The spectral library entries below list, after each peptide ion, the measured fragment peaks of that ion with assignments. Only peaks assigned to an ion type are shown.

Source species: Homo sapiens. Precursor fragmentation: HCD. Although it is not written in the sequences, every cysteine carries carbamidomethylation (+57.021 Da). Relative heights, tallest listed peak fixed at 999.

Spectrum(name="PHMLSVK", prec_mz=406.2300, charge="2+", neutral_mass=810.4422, peak_list=[(110.0717, 292, "immonium H"), (129.1025, 378, "y1-H2O"), (130.0866, 340, "y1-NH3"), (147.1131, 465, "y1"), (207.1239, 143, "a2"), (217.1082, 27, "b2-H2O"), (235.1192, 999, "b2"), (245.1328, 28, "int(ML)"), (246.1819, 76, "y2"), (269.1079, 128, "int(HM)"), (314.1533, 38, "int(MLS-H2O)"), (332.1655, 25, "int(MLS)"), (333.2165, 120, "y3"), (357.7030, 76, "y6++"), (366.1614, 65, "b3"), (382.1896, 36, "int(HML)"), (446.2970, 165, "y4"), (479.2408, 72, "b4"), (548.2659, 29, "b5-H2O"), (566.2767, 68, "b5"), (577.3386, 806, "y5"), (647.3345, 104, "b6-H2O"), (714.4002, 342, "y6")])
Confidence in the match: 99%